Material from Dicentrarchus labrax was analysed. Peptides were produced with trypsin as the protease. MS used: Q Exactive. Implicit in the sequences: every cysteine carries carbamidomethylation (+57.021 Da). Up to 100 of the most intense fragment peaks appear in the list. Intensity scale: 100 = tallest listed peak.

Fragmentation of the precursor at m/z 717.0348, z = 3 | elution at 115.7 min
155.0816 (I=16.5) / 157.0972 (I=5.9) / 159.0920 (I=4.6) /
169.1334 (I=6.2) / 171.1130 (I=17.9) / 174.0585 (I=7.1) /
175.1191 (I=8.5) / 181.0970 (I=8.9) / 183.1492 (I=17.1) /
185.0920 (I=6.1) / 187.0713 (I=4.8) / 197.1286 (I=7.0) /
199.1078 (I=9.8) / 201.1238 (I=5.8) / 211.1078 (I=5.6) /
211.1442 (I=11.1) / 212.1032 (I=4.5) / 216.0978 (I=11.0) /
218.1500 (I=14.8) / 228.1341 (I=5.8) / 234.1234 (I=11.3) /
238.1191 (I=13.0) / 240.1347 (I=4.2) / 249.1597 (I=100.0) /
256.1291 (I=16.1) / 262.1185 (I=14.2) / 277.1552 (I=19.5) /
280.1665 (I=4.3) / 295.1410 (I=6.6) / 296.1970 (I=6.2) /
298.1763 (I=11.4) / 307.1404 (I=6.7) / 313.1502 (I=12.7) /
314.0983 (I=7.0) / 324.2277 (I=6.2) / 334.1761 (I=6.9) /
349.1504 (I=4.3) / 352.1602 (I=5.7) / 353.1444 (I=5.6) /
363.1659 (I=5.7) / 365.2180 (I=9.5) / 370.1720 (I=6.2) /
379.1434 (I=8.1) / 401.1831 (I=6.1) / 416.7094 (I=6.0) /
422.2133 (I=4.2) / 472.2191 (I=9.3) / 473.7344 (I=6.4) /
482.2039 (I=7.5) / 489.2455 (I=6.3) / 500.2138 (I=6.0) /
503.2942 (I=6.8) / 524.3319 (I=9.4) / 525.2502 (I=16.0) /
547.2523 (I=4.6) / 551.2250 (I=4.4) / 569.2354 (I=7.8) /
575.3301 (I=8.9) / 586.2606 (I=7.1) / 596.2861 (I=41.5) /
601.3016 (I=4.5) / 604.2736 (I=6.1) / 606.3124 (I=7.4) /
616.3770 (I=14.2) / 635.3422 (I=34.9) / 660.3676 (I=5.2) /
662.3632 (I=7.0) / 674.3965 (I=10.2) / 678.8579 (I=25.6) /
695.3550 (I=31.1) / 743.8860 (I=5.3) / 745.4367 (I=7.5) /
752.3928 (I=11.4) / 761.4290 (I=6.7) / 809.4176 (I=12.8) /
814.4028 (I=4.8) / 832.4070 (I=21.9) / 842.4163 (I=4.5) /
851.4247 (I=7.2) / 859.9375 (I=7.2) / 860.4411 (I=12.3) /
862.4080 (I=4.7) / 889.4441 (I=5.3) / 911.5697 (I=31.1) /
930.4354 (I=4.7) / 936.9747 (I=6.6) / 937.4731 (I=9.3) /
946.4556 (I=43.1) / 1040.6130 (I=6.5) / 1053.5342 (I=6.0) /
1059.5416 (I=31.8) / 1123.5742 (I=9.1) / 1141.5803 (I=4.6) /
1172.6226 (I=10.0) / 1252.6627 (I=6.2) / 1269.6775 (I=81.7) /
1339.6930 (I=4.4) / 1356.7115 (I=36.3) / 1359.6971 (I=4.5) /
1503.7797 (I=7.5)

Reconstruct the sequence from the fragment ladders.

Given a precursor m/z of 717.0348 and a charge of 3+, the neutral mass equals 2148.083 Da.

Stepping through the y ions from the C-terminus, beginning from water plus a proton (19.018):
y2 218.1500: +199.1322 = perhaps A + K (order unknown)
y3 365.2180: +147.0680 = F
y4 525.2502: +160.0322 = C(+57.02)
y5 596.2861: +71.0359 = A
y6 695.3550: +99.0689 = V
y7 832.4070: +137.0520 = H
y8 946.4556: +114.0486 = N
y9 1059.5416: +113.0860 = L/I
y10 1172.6226: +113.0810 = L/I
y11 1269.6775: +97.0549 = P
y12 1356.7115: +87.0340 = S
y13 1503.7797: +147.0682 = F
Final y -> MH+: 645.31 = a gap of unknown composition

b ladder, starting at 1.007 for a proton, read from the N-terminus:
b2 277.1552: +276.1479 = perhaps L/I + Y (order unknown)
b3 334.1761: +57.0209 = G

From b 334.1761, y 1503.7797 and the neutral mass: 312.14 = a gap of unknown composition

These singly charged ions give only part of the sequence: [276.1479]G[312.14]FSPLLNHVACF[199.1322]. Leu and Ile weigh the same, so both are written L.

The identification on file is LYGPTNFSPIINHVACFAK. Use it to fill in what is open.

The gap of 276.1479 is LY, calculated 276.147.
The gap of 312.14 is PTN, calculated 312.143.
The gap of 199.1322 is AK, calculated 199.132.
Its calculated mass is 2148.083 Da, and the precursor gives 2148.083.

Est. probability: 99%
Labelled peaks: 218.1500 [y(2)+], 365.2180 [y(3)+], 525.2502 [y(4)+], 596.2861 [y(5)+], 695.3550 [y(6)+], 832.4070 [y(7)+], 416.7094 [y(7)++], 946.4556 [y(8)+], 473.7344 [y(8)++], 1059.5416 [y(9)+], 1172.6226 [y(10)+], 1269.6775 [y(11)+], 635.3422 [y(11)++], 1356.7115 [y(12)+], 678.8579 [y(12)++], 1503.7797 [y(13)+], 752.3928 [y(13)++], 809.4176 [y(14)++], 859.9375 [y(15)++], 936.9747 [y(17)++], 277.1552 [b(2)+], 334.1761 [b(3)+], 201.1238 [y(2)-NH3+], 1339.6930 [y(12)-NH3+], 743.8860 [y(13)-NH3++], 851.4247 [y(15)-NH3++], 862.4080 [b(8)-H2O+], 249.1597 [a(2)+], 155.0816 [GP internal], 157.0972 [SP-CO internal], 171.1130 [VA internal], 181.0970 [PT-H2O internal], 183.1492 [PI-CO internal], 185.0920 [SP internal], 199.1078 [PT internal], 211.1442 [PI internal], 216.0978 [TN internal], 228.1341 [IN internal], 234.1234 [NF-CO internal], 238.1191 [GPT-H2O internal], 256.1291 [GPT internal], 262.1185 [NF internal], 280.1665 [SPI-H2O internal], 295.1410 [PTN-H2O internal], 298.1763 [SPI internal], 313.1502 [PTN internal], 324.2277 [PII internal], 349.1504 [NFS internal], 363.1659 [TNF internal], 370.1720 [GPTN internal], 379.1434 [ACF internal], 422.2133 [NHVA internal], 547.2523 [PTNFS internal], 575.3301 [PIINH internal], 674.3965 [PIINHV internal], 860.4411 [y(15)++ isotope], 937.4731 [y(17)++ isotope]